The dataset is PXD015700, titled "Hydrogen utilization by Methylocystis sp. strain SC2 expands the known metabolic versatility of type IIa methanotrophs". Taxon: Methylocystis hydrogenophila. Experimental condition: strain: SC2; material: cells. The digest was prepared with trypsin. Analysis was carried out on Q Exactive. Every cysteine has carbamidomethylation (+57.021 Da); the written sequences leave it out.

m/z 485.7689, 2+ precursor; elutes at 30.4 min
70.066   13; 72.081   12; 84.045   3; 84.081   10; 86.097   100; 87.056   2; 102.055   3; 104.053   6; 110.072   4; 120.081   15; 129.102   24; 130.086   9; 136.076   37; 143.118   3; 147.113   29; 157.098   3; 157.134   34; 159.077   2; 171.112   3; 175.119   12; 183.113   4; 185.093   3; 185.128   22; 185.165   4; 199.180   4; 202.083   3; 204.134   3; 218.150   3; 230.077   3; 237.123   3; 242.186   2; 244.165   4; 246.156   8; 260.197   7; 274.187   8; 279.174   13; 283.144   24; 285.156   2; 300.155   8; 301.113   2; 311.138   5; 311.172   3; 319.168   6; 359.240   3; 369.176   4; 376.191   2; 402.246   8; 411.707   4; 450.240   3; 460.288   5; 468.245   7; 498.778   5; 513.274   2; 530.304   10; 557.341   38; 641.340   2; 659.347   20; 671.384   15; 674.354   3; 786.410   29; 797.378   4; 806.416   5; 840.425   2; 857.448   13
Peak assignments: 70.066: immonium P | 86.097: immonium L/I | 87.056: immonium N | 157.134: a2 | 175.119: y1 | 185.128: b2 | 202.083: int. DN-CO | 230.077: int. DN | 246.156: y2 | 279.174: y5++ | 300.155: b3 | 301.113: int. ADN | 359.240: y3 | 460.288: y4 | 557.341: y5 | 671.384: y6 | 786.410: y7 | 840.425: y8-NH3 | 857.448: y8
Top candidate: LADNPTLAR [confident, 99%]
Theoretical neutral mass: 969.5243 Da | Error: -1.1 ppm | Explained intensity: 50% | Backbone bonds with an ion: 8 of 8 | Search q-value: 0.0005 | Observed mass: 969.523 Da
Looks chimeric with: YFEQGVAR [z=2] - 311.138: b2 | 402.246: y4 | 530.304: y5 | 659.347: y6 | 806.416: y7